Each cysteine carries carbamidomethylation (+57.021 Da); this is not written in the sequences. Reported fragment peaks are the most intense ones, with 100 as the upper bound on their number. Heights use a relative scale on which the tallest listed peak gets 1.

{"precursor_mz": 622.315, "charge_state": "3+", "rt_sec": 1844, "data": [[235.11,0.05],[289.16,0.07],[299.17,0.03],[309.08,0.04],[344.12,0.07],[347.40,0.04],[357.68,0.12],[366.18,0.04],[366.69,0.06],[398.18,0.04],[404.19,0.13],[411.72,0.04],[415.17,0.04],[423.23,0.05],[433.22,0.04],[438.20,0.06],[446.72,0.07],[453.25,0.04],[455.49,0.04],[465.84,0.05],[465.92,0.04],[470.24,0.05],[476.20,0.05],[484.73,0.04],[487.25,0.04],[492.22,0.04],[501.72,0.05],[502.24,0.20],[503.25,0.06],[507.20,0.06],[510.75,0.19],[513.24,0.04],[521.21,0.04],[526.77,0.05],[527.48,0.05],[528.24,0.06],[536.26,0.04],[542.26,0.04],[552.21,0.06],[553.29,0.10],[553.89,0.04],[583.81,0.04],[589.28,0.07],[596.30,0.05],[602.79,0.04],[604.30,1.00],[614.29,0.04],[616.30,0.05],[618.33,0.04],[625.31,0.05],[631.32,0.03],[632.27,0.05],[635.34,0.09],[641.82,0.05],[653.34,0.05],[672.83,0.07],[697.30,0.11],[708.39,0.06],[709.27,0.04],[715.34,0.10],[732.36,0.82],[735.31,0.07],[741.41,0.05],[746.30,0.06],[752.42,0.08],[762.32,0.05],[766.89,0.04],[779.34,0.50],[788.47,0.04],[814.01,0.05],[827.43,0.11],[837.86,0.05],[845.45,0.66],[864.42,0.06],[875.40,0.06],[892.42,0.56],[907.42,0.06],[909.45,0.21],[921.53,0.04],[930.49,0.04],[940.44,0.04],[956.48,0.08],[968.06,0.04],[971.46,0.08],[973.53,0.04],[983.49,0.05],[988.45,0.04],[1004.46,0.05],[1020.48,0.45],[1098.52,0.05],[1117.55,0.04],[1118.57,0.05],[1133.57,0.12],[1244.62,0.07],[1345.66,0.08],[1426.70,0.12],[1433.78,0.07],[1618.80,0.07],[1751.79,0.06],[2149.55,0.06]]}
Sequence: DNNAHLNIQLQTVDNR - 0.99
Modified residues: none | Chemical formula: C76H125N27O28 | Calculated mass: 1863.9187 Da | Bonds covered: 10 of 15 | Protein match: Membrane protein insertase YidC (yidC, A5FHA5) | Protein's organism: Flavobacterium johnsoniae | Precursor neutral mass: 1863.923 Da
Fragment annotation:
289.16: y2
344.12: b3
357.68: y6-H2O 2+
366.69: y6 2+
404.19: y3
423.23: y7 2+
438.20: b8-NH3 2+
446.72: b8 2+
487.25: y8 2+
502.24: b9-NH3 2+
503.25: y4
510.75: b9 2+
552.21: b5
604.30: y5
616.30: parent-H2O 3+
631.32: b11 2+
672.83: b12-H2O 2+
715.34: y6-NH3
732.36: y6
762.32: b7-NH3
779.34: b7
827.43: y7-H2O
845.45: y7
875.40: b8-NH3
892.42: b8
956.48: y8-NH3
1020.48: b9
1133.57: b10
1244.62: b11-NH3
1345.66: b12-NH3
1618.80: y14-NH3

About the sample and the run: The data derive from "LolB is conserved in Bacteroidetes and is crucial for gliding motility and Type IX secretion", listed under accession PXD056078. The sample under study is from Flavobacterium johnsoniae. The proteins had been digested by trypsin. Run on timsTOF Pro.